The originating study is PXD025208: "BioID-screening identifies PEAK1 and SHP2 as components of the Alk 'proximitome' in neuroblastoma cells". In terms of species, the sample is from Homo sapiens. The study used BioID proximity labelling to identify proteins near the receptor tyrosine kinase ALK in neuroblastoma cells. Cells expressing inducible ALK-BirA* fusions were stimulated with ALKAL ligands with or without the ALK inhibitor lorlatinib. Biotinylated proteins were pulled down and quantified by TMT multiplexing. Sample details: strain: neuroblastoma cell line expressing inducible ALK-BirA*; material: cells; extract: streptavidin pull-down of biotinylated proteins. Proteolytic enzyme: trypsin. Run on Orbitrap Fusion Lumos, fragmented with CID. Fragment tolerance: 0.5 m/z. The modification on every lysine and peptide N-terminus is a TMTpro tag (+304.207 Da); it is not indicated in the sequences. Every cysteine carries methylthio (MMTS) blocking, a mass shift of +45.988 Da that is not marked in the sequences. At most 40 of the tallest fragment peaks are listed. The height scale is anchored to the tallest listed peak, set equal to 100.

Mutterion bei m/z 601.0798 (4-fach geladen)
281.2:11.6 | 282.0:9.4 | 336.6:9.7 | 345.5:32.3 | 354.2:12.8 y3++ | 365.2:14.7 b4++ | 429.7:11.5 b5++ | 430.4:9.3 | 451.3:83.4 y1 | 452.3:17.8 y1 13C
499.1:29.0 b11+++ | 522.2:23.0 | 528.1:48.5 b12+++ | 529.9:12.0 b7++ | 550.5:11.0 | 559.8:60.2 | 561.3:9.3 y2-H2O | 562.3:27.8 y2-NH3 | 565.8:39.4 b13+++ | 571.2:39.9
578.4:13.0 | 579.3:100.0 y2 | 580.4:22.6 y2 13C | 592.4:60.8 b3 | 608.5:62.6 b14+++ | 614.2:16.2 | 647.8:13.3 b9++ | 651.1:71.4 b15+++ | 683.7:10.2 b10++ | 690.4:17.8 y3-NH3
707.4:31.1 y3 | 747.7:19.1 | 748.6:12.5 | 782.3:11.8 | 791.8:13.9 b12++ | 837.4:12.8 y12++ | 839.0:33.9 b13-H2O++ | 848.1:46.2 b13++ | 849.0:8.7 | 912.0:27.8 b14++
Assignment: TVSHEAEVHAESLQQK [confident]
Modified residues: only the fixed ones
Formula: C91[13C]14H171N25[15N]4O34
Monoisotopic mass: 2400.2894 Da
Error: +0.3 ppm
Intensity explained: 74%
From protein: Golgin subfamily B member 1 (GOLGB1, Q14789)
Precursor neutral mass: 2400.290 Da
Order taken from the database: T1-S3, A6-E7, V8-H9